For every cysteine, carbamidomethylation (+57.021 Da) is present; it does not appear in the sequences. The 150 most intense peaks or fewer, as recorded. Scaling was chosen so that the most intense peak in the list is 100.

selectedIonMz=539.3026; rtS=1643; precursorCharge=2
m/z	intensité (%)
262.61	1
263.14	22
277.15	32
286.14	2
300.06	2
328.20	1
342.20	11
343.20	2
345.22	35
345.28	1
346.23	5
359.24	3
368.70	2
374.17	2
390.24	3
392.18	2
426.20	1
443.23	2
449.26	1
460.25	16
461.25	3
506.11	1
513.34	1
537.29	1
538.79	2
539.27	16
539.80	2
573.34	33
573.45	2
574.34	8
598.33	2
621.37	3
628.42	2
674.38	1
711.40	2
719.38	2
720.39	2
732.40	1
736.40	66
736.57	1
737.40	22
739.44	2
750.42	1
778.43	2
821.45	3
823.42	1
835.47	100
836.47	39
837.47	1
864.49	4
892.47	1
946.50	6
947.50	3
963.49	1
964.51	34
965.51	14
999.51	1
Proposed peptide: IEVYLDGLR, secure, 99%
Mass error: +3.7 ppm; Intensity explained: 82%; Bonds covered: 6 of 8; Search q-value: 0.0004; Precursor neutral mass: 1076.591 Da
Annotated peaks: 345.22 y3, 460.25 y4, 573.34 y5, 736.40 y6, 368.70 y6^2, 835.47 y7, 964.51 y8, 342.20 b3, 328.20 y3-NH3, 443.23 y4-NH3, 946.50 y8-H2O, 277.15 YL internal, 286.14 LDG internal, 374.17 EVY-H2O internal, 392.18 EVY internal, 343.20 b3+i, 346.23 y3+i, 461.25 y4+i, 574.34 y5+i, 737.40 y6+i, 836.47 y7+i, 837.47 y7+2i, 947.50 y8-H2O+i, 965.51 y8+i

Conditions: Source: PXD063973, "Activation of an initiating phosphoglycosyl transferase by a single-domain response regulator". The sample derives from Myxococcus xanthus DK 1622. Sample details: strain: DK1622 background; material: cells. Protease for the digest: trypsin. The peptide ions were fragmented by HCD; the mass spectrometer was Orbitrap Exploris 480.